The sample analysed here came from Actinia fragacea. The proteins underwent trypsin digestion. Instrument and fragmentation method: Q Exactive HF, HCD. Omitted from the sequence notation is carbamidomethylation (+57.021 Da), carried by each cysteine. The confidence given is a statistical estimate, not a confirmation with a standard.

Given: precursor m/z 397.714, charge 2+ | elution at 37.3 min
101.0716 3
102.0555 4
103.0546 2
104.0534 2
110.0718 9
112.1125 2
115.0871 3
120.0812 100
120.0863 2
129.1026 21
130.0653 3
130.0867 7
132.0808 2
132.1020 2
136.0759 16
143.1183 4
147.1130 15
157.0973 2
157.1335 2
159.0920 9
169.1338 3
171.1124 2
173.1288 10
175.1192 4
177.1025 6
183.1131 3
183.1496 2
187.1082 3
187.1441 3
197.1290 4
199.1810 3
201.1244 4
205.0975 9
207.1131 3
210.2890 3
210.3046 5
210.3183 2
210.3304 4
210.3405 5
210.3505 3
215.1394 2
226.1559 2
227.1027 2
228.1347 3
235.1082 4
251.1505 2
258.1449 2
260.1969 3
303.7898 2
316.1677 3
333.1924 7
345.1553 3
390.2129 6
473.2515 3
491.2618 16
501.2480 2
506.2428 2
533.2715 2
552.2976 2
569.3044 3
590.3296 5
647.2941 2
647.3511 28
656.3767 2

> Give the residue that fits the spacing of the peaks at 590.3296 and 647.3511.
A residue mass of 57.0215, that of glycine (G), matches the observed gap of 57.0215.

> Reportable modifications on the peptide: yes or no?
No, none.

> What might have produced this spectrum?
#1 FGVTGWK [0.99]

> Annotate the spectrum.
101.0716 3 none
102.0555 4 none
103.0546 2 none
104.0534 2 none
110.0718 9 none
112.1125 2 none
115.0871 3 none
120.0812 100 Imm-F
120.0863 2 none
129.1026 21 y(1)-H2O
130.0653 3 none
130.0867 7 y(1)-NH3
132.0808 2 none
132.1020 2 none
136.0759 16 none
143.1183 4 none
147.1130 15 y(1)
157.0973 2 GV internal
157.1335 2 none
159.0920 9 Imm-W
169.1338 3 none
171.1124 2 none
173.1288 10 VT-CO internal
175.1192 4 none
177.1025 6 a(2)
183.1131 3 VT-H2O internal
183.1496 2 none
187.1082 3 none
187.1441 3 none
197.1290 4 none
199.1810 3 none
201.1244 4 VT internal
205.0975 9 b(2)
207.1131 3 none
210.2890 3 none
210.3046 5 none
210.3183 2 none
210.3304 4 none
210.3405 5 none
210.3505 3 none
215.1394 2 none
226.1559 2 none
227.1027 2 none
228.1347 3 none
235.1082 4 none
251.1505 2 none
258.1449 2 GVT internal
260.1969 3 none
303.7898 2 none
316.1677 3 y(2)-NH3
333.1924 7 y(2)
345.1553 3 TGW internal
390.2129 6 y(3)
473.2515 3 y(4)-H2O
491.2618 16 y(4)
501.2480 2 none
506.2428 2 none
533.2715 2 none
552.2976 2 none
569.3044 3 none
590.3296 5 y(5)
647.2941 2 none
647.3511 28 y(6)
656.3767 2 none

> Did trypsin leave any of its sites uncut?
None present.

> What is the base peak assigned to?
The signal at m/z 120.0812 corresponds to Imm-F, namely the immonium ion of phenylalanine.

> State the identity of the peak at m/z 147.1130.
The signal at m/z 147.1130 corresponds to y(1), namely the last residue (K), charge 1+.